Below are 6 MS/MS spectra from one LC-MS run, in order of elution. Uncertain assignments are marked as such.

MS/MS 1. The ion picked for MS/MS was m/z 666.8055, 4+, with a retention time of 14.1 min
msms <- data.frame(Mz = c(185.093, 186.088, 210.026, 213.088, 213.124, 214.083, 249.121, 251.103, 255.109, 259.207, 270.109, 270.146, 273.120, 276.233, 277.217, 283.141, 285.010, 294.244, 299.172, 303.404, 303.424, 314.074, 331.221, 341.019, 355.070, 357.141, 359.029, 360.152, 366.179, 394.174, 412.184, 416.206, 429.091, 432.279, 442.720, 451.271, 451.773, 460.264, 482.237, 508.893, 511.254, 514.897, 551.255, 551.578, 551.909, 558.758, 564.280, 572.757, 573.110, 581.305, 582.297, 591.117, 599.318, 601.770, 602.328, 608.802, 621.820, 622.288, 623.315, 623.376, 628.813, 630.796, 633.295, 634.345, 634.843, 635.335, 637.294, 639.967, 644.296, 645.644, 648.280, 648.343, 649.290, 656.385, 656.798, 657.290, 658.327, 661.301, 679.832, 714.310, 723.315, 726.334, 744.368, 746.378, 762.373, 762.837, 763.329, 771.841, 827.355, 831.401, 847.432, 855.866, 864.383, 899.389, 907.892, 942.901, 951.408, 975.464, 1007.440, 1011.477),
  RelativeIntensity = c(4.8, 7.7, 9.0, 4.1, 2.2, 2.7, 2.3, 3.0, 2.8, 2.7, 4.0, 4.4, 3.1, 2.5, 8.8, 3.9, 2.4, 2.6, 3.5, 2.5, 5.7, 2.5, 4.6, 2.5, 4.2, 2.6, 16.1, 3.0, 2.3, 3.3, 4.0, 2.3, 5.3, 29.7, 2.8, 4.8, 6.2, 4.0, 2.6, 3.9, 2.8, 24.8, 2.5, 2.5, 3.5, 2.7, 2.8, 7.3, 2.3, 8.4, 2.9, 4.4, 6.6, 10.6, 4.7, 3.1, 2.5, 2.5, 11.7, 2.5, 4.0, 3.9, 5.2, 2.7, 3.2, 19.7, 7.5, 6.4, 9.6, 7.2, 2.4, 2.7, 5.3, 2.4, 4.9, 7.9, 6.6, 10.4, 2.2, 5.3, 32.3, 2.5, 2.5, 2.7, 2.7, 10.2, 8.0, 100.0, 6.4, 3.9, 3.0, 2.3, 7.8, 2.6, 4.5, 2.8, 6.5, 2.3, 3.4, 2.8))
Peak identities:
  185.09 int. PD-CO
  186.09 int. GQ
  213.09 int. PD
  251.10 int. YS
  255.11 int. SGQ-H2O
  270.11 int. PDG
  273.12 int. SGQ
  283.14 int. GQP
  299.17 b_3
  331.22 y_2
  360.15 int. SSGQ
  442.72 y_7++
  460.26 y_3
  482.24 b_6-H2O
  514.90 y_14+++
  581.31 b_7-H2O
  582.30 b_7-NH3
  599.32 b_7
  601.77 y_10++
  637.29 y_11++
  656.80 y_12-H2O++
  657.29 y_12-NH3++
  714.31 y_13-H2O++
  723.32 y_13++
  744.37 b_8-H2O
  762.37 b_8
  762.84 y_14-H2O++
  763.33 y_14-NH3++
  771.84 y_14++
  827.36 y_15-NH3++
  831.40 b_9-H2O
  855.87 y_16-NH3++
  864.38 y_16++
  899.39 y_17-NH3++
  907.89 y_17++
  942.90 y_18-NH3++
  951.41 y_18++
  975.46 b_11-H2O
Best hit: IGQGGSVYSSGQPDGAGTC[+57.0215]HGTEERR with an M+1 precursor 90%
Modified residues: carbamidomethylation on C19 | Share of listed intensity explained: 52% | Taxon: Candidatus Nitrospira

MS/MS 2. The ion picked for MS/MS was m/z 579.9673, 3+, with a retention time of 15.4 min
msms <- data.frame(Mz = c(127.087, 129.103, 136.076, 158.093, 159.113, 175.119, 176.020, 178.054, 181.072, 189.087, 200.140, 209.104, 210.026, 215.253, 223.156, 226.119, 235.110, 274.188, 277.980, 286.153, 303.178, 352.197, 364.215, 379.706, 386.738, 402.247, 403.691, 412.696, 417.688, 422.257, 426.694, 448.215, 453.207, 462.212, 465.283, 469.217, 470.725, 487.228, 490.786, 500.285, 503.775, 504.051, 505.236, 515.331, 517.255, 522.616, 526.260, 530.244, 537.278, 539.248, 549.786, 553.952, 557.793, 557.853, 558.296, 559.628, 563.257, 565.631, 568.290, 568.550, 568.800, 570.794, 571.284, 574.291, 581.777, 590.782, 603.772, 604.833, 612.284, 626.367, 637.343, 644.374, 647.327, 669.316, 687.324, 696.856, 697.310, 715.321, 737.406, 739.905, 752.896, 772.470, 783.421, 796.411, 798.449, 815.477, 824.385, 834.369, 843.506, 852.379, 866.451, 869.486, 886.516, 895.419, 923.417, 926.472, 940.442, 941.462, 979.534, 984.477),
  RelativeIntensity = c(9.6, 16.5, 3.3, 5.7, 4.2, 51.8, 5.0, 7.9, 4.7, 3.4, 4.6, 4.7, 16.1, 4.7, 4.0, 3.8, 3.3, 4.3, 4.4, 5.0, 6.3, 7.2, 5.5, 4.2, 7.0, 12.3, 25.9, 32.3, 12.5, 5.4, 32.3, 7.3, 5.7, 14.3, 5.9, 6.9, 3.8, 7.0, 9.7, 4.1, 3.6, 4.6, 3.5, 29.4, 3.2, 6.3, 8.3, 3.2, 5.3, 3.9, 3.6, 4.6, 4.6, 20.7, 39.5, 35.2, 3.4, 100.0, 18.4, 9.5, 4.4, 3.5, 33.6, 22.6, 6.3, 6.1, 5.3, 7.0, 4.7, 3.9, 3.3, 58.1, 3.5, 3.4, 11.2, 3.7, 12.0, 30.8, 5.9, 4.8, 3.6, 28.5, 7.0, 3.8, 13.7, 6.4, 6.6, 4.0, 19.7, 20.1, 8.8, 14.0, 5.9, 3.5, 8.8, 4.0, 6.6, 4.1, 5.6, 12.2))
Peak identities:
  158.09 y_1-NH3
  175.12 y_1
  189.09 a_2
  235.11 b_4-H2O++
  286.15 y_2-NH3
  303.18 y_2
  402.25 y_3
  417.69 b_7-H2O++
  426.69 b_7++
  453.21 b_8-H2O++
  462.21 b_8++
  469.22 b_4-H2O
  487.23 b_4
  503.78 y_8-NH3++
  515.33 y_4
  539.25 b_9-NH3++
  568.80 y_9-H2O++
  574.29 precursor-NH3+++
  603.77 b_10-NH3++
  612.28 b_10++
  626.37 y_5-H2O
  644.37 y_5
  687.32 a_6
  697.31 b_6-H2O
  715.32 b_6
  752.90 y_12-NH3++
  796.41 y_13-NH3++
  798.45 y_6-NH3
  815.48 y_6
  824.39 a_7
  834.37 b_7-H2O
  852.38 b_7
  869.49 y_7-NH3
  886.52 y_7
  895.42 a_8
  923.42 b_8
Best hit: ESNRPMHAK[+43.0058]ELVQR 90%
Modified residues: carbamylation on K9 | Share of listed intensity explained: 40% | Taxon: Candidatus Nitrospira

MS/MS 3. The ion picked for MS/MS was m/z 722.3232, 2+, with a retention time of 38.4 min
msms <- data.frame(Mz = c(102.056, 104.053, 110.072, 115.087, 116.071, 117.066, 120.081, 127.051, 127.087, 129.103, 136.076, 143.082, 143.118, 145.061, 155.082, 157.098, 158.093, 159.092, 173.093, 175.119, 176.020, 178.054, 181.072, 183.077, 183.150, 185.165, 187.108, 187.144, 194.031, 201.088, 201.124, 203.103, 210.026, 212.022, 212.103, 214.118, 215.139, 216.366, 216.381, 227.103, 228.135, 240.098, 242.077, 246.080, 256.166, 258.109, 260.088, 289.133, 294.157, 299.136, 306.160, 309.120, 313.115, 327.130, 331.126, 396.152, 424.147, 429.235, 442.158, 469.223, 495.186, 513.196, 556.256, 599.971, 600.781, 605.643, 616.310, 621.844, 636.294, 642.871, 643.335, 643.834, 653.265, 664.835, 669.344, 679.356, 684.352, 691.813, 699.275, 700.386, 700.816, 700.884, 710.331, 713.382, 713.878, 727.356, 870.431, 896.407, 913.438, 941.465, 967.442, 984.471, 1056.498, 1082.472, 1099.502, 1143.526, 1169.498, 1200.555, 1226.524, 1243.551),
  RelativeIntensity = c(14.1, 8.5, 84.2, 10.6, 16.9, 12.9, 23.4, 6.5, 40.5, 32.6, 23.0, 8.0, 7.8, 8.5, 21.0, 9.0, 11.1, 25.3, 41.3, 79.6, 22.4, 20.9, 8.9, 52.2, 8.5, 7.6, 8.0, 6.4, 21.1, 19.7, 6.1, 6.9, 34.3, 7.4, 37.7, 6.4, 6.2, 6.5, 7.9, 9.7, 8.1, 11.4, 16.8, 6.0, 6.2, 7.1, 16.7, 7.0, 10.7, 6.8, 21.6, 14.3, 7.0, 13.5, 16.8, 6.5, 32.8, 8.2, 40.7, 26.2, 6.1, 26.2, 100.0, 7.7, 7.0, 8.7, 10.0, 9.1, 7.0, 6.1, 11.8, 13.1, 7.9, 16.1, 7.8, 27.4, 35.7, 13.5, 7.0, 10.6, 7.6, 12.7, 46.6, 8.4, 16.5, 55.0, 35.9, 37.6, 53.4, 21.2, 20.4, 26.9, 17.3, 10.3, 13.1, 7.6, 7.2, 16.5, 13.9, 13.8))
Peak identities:
  102.06 a_1
  104.05 imm. M
  117.07 int. GS-CO
  127.05 int. GS-H2O
  136.08 imm. Y
  145.06 int. GS
  158.09 y_1-NH3
  159.09 imm. W
  173.09 a_2
  175.12 y_1
  183.08 b_2-H2O
  201.09 b_2
  240.10 b_3-H2O
  242.08 int. GSD-H2O
  258.11 b_3
  260.09 int. GSD
  289.13 y_2-NH3
  306.16 y_2
  327.13 b_4-H2O
  331.13 int. AGSD
  442.16 b_5-H2O
  469.22 y_3
  513.20 b_6-H2O
  556.26 y_4
  699.28 b_7-H2O
  710.33 y_5-NH3
  727.36 y_5
  896.41 y_6-NH3
  913.44 y_6
  967.44 y_7-NH3
  984.47 y_7
  1082.47 y_8-NH3
  1099.50 y_8
  1169.50 y_9-NH3
  1226.52 y_10-NH3
  1243.55 y_10
Best hit: EAGSDAWK[+43.0058]SYMR 90%
Modified residues: carbamylation on K8 | Share of listed intensity explained: 49% | Taxon: Candidatus Nitrospira

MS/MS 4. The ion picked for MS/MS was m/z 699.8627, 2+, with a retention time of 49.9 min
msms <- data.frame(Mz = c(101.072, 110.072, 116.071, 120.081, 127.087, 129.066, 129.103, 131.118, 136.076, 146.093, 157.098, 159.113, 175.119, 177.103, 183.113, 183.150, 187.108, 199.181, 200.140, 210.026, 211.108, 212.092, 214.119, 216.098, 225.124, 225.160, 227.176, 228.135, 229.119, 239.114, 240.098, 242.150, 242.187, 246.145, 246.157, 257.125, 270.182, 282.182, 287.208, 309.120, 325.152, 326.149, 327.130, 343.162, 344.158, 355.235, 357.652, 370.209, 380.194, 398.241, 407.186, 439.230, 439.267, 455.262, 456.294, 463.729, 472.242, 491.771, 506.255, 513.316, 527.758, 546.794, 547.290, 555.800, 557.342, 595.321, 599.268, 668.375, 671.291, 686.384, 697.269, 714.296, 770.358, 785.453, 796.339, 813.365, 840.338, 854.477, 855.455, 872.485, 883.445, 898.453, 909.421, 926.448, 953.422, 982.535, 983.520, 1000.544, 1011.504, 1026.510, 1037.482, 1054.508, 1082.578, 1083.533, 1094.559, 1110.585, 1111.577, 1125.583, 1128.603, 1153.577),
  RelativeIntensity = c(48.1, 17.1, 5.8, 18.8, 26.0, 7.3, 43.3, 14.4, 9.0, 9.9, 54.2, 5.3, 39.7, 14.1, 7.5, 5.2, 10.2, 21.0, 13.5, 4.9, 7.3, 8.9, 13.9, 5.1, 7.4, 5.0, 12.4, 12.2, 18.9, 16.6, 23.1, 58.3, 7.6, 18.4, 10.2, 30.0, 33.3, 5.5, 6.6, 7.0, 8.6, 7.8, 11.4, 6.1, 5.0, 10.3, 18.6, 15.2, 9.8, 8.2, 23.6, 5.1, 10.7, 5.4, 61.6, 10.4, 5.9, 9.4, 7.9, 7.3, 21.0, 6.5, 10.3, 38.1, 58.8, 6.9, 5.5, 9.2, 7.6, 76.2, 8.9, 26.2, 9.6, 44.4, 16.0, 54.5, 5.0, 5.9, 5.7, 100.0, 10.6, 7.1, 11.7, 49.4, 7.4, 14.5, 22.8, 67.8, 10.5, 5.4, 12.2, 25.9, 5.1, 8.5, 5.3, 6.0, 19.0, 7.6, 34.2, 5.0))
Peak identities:
  101.07 imm. Q
  110.07 imm. H
  120.08 imm. F
  228.14 y_2-H2O
  229.12 y_2-NH3
  246.15 y_2
  357.65 b_5++
  407.19 b_6++
  455.26 y_4-H2O
  463.73 b_7++
  527.76 b_8++
  599.27 b_4
  697.27 b_5-NH3
  714.30 b_5
  796.34 b_6-NH3
  813.37 b_6
  898.45 y_8-NH3
  909.42 b_7-NH3
  926.45 b_7
  1026.51 a_8
  1037.48 b_8-NH3
  1054.51 b_8
  1125.58 a_9
  1153.58 b_9
Best hit: [+43.0058]-HRFDDVIQVNL 30%

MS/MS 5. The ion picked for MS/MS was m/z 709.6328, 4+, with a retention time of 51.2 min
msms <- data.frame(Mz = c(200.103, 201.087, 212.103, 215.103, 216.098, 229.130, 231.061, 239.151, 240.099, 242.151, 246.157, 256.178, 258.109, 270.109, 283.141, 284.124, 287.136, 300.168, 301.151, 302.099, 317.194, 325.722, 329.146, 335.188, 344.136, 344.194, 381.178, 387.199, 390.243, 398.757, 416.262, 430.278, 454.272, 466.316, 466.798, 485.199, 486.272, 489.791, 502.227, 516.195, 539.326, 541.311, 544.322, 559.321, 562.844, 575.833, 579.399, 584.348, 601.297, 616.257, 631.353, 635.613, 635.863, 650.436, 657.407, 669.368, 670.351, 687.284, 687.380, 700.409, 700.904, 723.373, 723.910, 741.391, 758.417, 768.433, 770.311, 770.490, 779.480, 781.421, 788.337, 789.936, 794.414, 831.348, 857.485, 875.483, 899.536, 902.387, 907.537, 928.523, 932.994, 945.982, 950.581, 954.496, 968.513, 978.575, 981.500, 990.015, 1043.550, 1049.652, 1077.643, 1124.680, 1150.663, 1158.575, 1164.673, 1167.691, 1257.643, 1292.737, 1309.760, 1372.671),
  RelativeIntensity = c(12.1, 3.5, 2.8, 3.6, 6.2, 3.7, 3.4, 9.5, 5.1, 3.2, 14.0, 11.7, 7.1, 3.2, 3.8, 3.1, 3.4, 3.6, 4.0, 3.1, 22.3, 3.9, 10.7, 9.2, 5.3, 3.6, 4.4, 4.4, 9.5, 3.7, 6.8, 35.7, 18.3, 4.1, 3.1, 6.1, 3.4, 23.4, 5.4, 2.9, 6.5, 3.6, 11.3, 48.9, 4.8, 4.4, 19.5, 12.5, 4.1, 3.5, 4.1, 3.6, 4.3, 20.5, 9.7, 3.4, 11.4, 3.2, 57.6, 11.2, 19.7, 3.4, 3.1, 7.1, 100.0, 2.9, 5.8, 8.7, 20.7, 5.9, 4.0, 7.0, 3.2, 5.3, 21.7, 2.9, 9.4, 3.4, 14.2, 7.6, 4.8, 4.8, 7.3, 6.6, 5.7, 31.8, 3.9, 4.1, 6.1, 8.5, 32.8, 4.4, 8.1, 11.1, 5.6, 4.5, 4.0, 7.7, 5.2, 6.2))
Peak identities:
  200.10 int. QA
  201.09 int. AE
  215.10 int. DV
  216.10 int. SQ
  229.13 y_2-NH3
  231.06 int. DD
  239.15 b_2-NH3
  240.10 int. EQ-H2O
  242.15 int. AVA
  246.16 y_2
  256.18 b_2
  258.11 int. EQ
  287.14 int. K[+43.0058]D
  300.17 y_3-NH3
  302.10 int. DDA
  317.19 y_3
  325.72 b_6++
  329.15 int. AEQ
  335.19 y_6-H2O++
  344.19 y_6++
  387.20 int. SQK[+43.0058]
  390.24 b_7++
  430.28 y_4
  454.27 b_8++
  466.32 b_4
  486.27 int. VSQK[+43.0058]
  489.79 b_9++
  502.23 int. SQK[+43.0058]D
  539.33 b_10++
  541.31 y_5-H2O
  559.32 y_5
  579.40 b_5
  650.44 b_6
  669.37 y_6-H2O
  670.35 y_6-NH3
  687.38 y_6
  723.91 b_13-NH3++
  741.39 y_7-NH3
  758.42 y_7
  779.48 b_7
  781.42 b_14-NH3++
  789.94 b_14++
  857.49 y_8
  907.54 b_8
  928.52 y_9
  945.98 b_17-NH3++
  950.58 a_9
  954.50 b_17++
  978.58 b_9
  981.50 b_18-NH3++
  990.02 b_18++
  1043.55 y_10
  1049.65 a_10
  1077.64 b_10
  1158.58 y_11
  1164.67 b_11
  1257.64 y_12
  1292.74 b_12
  1372.67 y_13
Best hit: VRPLLAEQAVSQK[+43.0058]DVDDAVAQELAAR 90%
Modified residues: carbamylation on K13 | Share of listed intensity explained: 77% | Taxon: Candidatus Nitrospira

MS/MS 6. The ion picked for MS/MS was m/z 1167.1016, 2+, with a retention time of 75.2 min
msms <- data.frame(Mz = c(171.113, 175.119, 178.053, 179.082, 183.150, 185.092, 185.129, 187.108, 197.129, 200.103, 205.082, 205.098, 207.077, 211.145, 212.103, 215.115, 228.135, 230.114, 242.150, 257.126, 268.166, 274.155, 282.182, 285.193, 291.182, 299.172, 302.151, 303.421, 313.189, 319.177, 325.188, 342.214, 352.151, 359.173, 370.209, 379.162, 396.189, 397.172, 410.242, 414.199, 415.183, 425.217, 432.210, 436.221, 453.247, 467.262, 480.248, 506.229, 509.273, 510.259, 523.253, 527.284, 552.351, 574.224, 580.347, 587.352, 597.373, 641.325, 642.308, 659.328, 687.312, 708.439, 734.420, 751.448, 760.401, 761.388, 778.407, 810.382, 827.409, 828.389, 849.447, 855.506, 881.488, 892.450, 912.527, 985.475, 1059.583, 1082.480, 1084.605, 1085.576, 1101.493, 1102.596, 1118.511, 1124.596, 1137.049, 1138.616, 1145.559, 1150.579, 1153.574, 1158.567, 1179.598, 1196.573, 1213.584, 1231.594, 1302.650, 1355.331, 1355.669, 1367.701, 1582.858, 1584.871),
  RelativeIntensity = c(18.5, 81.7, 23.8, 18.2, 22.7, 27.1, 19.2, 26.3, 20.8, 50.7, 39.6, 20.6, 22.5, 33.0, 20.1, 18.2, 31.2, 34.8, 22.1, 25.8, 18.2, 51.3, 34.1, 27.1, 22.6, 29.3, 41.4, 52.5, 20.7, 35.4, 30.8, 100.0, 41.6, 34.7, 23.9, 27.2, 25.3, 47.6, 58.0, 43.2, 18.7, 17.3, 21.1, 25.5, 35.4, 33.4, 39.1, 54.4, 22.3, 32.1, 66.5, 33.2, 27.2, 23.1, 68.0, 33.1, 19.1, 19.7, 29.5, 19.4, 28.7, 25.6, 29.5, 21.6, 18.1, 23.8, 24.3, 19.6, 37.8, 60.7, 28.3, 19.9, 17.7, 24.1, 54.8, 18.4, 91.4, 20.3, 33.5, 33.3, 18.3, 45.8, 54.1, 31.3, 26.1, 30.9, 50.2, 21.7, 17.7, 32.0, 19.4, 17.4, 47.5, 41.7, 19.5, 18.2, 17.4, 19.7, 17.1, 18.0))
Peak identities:
  205.08 y_2
  212.10 b_2-H2O
  230.11 b_2
  257.13 int. AQG
  282.18 int. PLA
  299.17 int. QGI
  313.19 int. LAQ
  342.21 int. GIK[+43.0058]
  352.15 y_3
  370.21 int. LAQG
  410.24 int. PLAQ
  414.20 b_4-H2O
  415.18 b_4-NH3
  432.21 b_4
  467.26 int. PLAQG
  506.23 y_4-NH3
  523.25 y_4
  527.28 b_5-H2O
  580.35 int. PLAQGI
  641.33 b_6-H2O
  642.31 b_6-NH3
  827.41 b_7-H2O
  828.39 b_7-NH3
  892.45 y_8
  985.48 b_9-H2O
  1085.58 y_10-NH3
  1101.49 b_10-NH3
  1102.60 y_10
  1118.51 b_10
  1213.58 b_11-H2O
  1231.59 b_11
Best hit: QTTTINWSADLPLAQGIK[+43.0058]FGE 30%

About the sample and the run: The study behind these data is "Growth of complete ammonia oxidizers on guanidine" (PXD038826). Sample source (organism): Candidatus Nitrospira inopinata. Proteomics of the comammox bacterium Nitrospira inopinata grown on guanidine or ammonium as sole substrate. The design compares protein expression between the two substrate treatments, with replicate cultures. The protein sample was treated with trypsin for digestion. Which instrument and fragmentation? Q Exactive HF and HCD.